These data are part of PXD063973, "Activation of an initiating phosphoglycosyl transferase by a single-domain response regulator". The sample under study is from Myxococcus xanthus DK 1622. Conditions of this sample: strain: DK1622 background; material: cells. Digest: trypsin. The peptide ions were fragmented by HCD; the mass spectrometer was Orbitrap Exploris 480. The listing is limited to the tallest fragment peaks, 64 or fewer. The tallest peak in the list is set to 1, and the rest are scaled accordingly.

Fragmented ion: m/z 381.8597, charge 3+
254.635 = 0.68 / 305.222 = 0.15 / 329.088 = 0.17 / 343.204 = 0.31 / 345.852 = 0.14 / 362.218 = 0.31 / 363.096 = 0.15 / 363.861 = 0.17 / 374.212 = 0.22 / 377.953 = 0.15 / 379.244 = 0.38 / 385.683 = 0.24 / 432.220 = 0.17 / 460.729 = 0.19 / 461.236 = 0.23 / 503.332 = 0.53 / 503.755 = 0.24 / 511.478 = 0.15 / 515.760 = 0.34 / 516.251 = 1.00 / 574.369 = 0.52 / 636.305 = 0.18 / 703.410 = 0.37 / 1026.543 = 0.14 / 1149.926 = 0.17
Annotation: 374.21 -> y3+ +QAR, 636.31 -> y5+ +FD, 503.76 -> y8++ +RVD, 254.64 -> b4++, 385.68 -> b6++ +FD
Ranking:
#1 HRVDFDQAR, 90%
PTMs: none | Precursor mass error: -0.7 ppm | Explained intensity: 21% | Cleavages seen: 3 of 8 | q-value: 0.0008 | Source protein: DUF676 domain-containing protein (MXAN_6207, Q1CZ35) | Protein positions: 319-327 | Observed mass: 1142.557 Da | Stretches of unproven order: R2-D4, F5-D6, Q7-R9
Another precursor seems to contribute: KHIVQGC[Carbamidomethyl]EASLKR (4+), giving 379.24 -> b3+, 503.33 -> y4+, 574.37 -> y5+, 703.41 -> y6+